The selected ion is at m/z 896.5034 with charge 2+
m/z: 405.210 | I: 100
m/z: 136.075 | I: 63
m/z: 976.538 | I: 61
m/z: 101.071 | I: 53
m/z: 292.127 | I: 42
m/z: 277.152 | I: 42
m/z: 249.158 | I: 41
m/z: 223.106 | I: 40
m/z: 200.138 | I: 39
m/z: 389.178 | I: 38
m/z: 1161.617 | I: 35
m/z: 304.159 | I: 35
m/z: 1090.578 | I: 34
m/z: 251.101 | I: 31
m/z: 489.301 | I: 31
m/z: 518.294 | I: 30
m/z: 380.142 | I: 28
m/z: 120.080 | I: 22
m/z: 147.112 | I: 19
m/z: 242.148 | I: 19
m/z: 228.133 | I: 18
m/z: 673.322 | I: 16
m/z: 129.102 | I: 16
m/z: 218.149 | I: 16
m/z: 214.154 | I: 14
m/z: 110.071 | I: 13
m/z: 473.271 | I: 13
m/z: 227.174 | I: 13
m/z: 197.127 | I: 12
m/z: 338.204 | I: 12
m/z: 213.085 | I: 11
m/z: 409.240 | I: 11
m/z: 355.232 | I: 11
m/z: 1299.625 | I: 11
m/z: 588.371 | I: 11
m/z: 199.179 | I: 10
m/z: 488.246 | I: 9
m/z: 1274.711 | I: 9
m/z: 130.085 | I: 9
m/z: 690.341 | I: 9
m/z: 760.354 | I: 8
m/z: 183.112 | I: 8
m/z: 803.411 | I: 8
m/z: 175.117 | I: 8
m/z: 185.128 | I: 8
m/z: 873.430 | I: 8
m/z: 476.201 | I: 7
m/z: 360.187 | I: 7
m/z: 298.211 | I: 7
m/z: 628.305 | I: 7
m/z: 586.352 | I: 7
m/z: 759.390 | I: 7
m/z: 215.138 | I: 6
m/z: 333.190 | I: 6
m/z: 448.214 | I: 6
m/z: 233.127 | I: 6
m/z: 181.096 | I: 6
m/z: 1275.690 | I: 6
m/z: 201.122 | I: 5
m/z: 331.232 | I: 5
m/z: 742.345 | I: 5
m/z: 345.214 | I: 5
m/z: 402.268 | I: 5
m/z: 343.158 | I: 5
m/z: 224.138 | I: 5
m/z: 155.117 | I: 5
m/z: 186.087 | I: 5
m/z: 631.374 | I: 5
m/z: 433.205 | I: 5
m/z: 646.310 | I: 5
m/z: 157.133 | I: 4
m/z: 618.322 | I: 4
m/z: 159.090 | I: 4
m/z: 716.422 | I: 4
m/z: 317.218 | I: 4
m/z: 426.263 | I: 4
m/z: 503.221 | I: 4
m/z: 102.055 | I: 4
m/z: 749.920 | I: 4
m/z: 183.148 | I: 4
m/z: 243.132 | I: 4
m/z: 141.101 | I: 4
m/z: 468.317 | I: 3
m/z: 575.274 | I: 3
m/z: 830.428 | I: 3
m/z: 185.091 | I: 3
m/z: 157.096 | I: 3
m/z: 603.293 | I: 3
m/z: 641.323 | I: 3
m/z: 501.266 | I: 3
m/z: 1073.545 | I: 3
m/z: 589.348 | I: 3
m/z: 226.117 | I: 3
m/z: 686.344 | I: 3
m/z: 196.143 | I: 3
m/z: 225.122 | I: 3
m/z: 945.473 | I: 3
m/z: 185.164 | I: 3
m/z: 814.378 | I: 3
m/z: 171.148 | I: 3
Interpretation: LYQLLANPYQVSALAK (confident, 99%)
Modified residues: none
Elemental formula: C84H134N20O23
Calculated mass: 1790.9931 Da
Error: -0.5 ppm
Explained intensity: 64%
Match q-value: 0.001
Ions assigned:
101.071  Imm-Q
129.102  y1-H2O
130.085  y1-NH3
136.075  Imm-Y
147.112  y1
157.133  int LA-CO
185.128  int LA
186.087  int AN
199.179  int LL-CO
200.138  y2-H2O
201.122  y2-NH3
214.154  int QL-CO
218.149  y2
227.174  int LL
228.133  int QV
242.148  int QL
249.158  a2
277.152  b2
292.127  int YQ
298.211  int LLA
331.232  y3
355.232  int QLL
389.178  int PYQ
402.268  y4
405.210  b3
488.246  int PYQV
489.301  y5
501.266  b4-NH3
503.221  int NPYQ
518.294  b4
575.274  int PYQVS
588.371  y6
631.374  b5
646.310  int PYQVSA
716.422  y7
749.920  y14-NH3^2+
976.538  y9
1073.545  y10-NH3
1090.578  y10
1161.617  y11
1274.711  y12

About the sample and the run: Digest: trypsin. The mass spectrometer used for acquisition was Q Exactive. Where isotope peaks gave a fragment's charge, it was converted to its singly charged m/z.